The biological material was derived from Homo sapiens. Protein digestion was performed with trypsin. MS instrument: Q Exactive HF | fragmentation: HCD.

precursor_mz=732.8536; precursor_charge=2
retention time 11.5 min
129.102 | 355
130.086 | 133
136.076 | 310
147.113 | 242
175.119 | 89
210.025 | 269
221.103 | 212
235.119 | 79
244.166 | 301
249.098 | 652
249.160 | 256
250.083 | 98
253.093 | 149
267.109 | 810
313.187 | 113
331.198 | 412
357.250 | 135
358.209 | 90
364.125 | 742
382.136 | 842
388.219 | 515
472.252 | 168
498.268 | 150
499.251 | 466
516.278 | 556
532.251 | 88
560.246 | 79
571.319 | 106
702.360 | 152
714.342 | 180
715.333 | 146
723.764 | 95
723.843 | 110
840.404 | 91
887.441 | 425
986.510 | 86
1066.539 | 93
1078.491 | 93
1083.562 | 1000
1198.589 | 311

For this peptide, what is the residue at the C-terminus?
Lysine, written K.

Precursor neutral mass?
Neutral mass: 1463.693 Da; formula: (m/z − 1.00728) × 2.

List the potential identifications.
EHDPVGQMVNNPK
Confidence: 0.99

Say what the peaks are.
129.10 y1-H2O | 130.09 y1-NH3 | 147.11 y1 | 244.17 y2 | 249.10 b2-H2O | 253.09 int. HD | 267.11 b2 | 358.21 y3 | 364.13 b3-H2O | 382.14 b3 | 472.25 y4 | 560.25 b5-H2O | 571.32 y5 | 702.36 y6 | 723.84 precursor-H2O(2+) | 887.44 y8 | 986.51 y9 | 1066.54 y10-NH3 | 1083.56 y10 | 1198.59 y11

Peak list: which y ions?
y1, y2, y3, y4, y5, y6, y8, y9, y10 and y11.

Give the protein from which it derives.
Exportin-2 (CSE1L, P55060), residues 913 to 925.

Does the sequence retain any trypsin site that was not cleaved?
Count: 0.